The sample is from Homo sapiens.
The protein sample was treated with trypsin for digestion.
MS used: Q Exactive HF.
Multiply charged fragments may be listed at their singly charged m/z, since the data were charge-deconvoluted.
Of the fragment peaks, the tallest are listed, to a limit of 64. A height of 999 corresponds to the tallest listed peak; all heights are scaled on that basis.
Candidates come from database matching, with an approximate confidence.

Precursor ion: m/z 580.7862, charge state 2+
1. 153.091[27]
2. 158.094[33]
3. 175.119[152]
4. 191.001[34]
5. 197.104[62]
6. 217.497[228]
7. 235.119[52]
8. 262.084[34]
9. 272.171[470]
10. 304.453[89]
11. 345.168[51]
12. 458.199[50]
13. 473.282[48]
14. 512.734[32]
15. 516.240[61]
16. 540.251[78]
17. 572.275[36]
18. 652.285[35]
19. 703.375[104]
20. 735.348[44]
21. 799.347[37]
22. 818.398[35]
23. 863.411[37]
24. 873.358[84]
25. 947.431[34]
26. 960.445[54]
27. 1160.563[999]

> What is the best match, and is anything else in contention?
GREDTEGQIR (near certain, 99%)

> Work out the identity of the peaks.
* 158.094 = y(1)-NH3
* 175.119 = y(1)
* 197.104 = b(2)-NH3
* 458.199 = b(4)
* 473.282 = y(4)
* 572.275 = prec-NH3++
* 703.375 = y(6)
* 818.398 = y(7)
* 873.358 = b(8)
* 947.431 = y(8)
* 1160.563 = prec

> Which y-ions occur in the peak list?
y1, y4, y6, y7 and y8.

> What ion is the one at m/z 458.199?
The m/z 458.199 peak is b(4), meaning the first 4 residues (GRED), charge 1+.

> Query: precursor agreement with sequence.
Compared with the calculated m/z (580.7864), the error amounts to -0.3 ppm.